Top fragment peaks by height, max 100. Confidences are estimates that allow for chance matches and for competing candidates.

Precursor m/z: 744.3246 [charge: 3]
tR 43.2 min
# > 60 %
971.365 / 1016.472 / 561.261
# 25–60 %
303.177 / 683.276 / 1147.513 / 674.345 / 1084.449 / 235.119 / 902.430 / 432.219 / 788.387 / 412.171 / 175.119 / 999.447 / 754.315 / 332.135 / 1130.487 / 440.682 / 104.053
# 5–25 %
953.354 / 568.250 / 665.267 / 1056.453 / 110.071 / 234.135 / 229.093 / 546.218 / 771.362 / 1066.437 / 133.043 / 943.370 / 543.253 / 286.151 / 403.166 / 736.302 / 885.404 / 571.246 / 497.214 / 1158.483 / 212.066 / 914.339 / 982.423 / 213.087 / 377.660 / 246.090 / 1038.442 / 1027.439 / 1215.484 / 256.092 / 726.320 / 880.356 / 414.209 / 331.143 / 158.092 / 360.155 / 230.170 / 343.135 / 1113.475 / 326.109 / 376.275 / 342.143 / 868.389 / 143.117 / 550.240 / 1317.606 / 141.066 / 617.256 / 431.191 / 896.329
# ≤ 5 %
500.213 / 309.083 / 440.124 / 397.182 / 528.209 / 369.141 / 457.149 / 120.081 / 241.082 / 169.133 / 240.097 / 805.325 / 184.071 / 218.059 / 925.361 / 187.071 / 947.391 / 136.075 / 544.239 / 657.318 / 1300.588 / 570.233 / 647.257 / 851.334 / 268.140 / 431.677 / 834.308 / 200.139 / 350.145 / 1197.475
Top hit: HPDFADAC(+57.02)GLMNNNIEEQR - 0.99
Modified residues: carbamidomethylation on C8
Elemental formula: C91H139N29O33S2
Precursor error: -0.5 ppm
Explained intensity: 81%
Cleavages seen: 17 of 18
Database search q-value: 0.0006
Source protein: Dynamin-1-like protein (DNM1L, O00429)
Protein positions: 498-516
Organism: Homo sapiens
Labelled peaks: immonium M at 104.053 | immonium H at 110.071 | immonium F at 120.081 | immonium C(cam) at 133.043 | y1-NH3+ at 158.092 | y1+ at 175.119 | internal AD at 187.071 | internal PD at 213.087 | internal C(+57.02)G at 218.059 | internal NN at 229.093 | b2+ at 235.119 | internal MN at 246.090 | y2-NH3+ at 286.151 | y2+ at 303.177 | internal C(+57.02)GL at 331.143 | b3-H2O+ at 332.135 | b6++ at 342.143 | internal NNN at 343.135 | b3+ at 350.145 | internal PDF at 360.155 | b7++ at 377.660 | y3-H2O+ at 414.209 | internal PDFA at 431.191 | y3+ at 432.219 | b4+ at 497.214 | y4-H2O+ at 543.253 | y4-NH3+ at 544.239 | internal PDFAD at 546.218 | b5-H2O+ at 550.240 | y4+ at 561.261 | b5+ at 568.250 | internal PDFADA at 617.256 | y5-NH3+ at 657.318 | b12++ at 665.267 | y5+ at 674.345 | b6+ at 683.276 | a7+ at 726.320 | b7-H2O+ at 736.302 | b7+ at 754.315 | y6-NH3+ at 771.362 | y6+ at 788.387 | y7-NH3+ at 885.404 | b8-H2O+ at 896.329 | y7+ at 902.430 | b8+ at 914.339 | a9+ at 943.370 | b9-H2O+ at 953.354 | b9+ at 971.365 | y8-NH3+ at 999.447 | y8+ at 1016.472 | y18-H2O++ at 1038.442 | a10+ at 1056.453 | b10-H2O+ at 1066.437 | b10+ at 1084.449 | y9-NH3+ at 1130.487 | y9+ at 1147.513 | b11-H2O+ at 1197.475 | b11+ at 1215.484 | y11-NH3+ at 1300.588

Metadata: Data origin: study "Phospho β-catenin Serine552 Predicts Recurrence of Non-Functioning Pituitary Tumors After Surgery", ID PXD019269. Taxonomy: Homo sapiens. Recorded for this sample: material: pituitary tumour tissue; clinical group: non-functioning pituitary tumour; extract: TiO2 phosphopeptide enrichment; tmt channels: non-invasive/non-recurrent (126), invasive (127, 129), recurrent (130); fraction: bRPLC fraction 2. Digest: trypsin. Spectra were acquired by HCD fragmentation; the instrument was LTQ Orbitrap.